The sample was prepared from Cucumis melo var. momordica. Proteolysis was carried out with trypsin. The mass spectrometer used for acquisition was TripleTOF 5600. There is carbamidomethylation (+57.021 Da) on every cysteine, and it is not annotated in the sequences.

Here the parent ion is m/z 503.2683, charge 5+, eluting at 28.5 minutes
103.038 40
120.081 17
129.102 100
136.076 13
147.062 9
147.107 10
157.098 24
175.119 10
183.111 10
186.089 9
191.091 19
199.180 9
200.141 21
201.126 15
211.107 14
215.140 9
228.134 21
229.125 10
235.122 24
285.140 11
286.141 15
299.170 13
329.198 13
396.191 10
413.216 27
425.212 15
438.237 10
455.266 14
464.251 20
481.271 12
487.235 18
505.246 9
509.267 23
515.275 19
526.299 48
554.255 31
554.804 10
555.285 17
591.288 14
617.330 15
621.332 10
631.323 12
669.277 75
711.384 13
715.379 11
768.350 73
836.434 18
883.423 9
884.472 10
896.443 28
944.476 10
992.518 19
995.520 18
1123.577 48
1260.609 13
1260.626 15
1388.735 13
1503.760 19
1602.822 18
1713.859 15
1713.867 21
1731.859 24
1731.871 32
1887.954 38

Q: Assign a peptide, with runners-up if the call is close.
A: LNLNAVGVEVDKHGAVKVDEYSR (prob. 99%)

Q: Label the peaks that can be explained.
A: int VG-CO 129.102, Y immonium 136.076, int VG 157.098, y1 175.119, a2 200.141, b2-NH3 211.107, b2 228.134, int GVE 286.141, int LNA 299.170, int NLNA 413.216, y3 425.212, b4-NH3 438.237, b4 455.266, b5-NH3 509.267, b5 526.299, y4 554.255, y5 669.277, b14-NH3²⁺ 715.379, y6 768.350, y7 896.443, y17²⁺ 944.476, y8 995.520, y10 1123.577, y11 1260.626, y12 1388.735, y13 1503.760, y14 1602.822, y15-H2O 1713.859, y15 1731.871, y17 1887.954

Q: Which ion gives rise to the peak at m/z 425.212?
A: m/z 425.212, ion y3, the last 3 residues (YSR), charge 1+.